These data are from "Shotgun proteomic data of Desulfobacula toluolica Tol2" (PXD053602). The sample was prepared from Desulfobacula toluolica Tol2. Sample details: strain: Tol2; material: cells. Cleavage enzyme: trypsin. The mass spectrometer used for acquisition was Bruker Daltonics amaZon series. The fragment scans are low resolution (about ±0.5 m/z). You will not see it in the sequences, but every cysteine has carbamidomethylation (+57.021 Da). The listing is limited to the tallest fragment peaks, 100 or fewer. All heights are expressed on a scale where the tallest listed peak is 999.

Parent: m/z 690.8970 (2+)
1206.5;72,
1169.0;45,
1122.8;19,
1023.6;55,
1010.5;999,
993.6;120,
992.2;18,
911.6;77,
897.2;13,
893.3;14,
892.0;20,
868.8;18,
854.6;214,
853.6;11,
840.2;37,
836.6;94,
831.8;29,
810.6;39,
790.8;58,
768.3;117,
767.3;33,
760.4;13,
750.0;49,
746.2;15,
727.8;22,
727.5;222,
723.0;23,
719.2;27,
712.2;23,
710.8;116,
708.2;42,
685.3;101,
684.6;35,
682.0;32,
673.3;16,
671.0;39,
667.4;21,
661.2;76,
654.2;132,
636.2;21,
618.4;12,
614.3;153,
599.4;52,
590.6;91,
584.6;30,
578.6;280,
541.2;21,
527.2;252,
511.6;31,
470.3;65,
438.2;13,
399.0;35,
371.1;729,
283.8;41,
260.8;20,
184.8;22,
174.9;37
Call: VLGEAALISGVPVR, 99%
PTMs: none | Elemental formula: C62H109N17O18 | Monoisotopic mass: 1379.8136 Da | Bonds covered: 7 of 13
Identified fragments: 371.1 y3, 399.0 b4, 527.2 y5, 541.2 b6, 614.3 y6, 654.2 b7, 682.0 precursor-H2O^2, 727.5 y7, 767.3 b8, 836.6 b9-H2O, 854.6 b9, 1010.5 b11, 1206.5 b13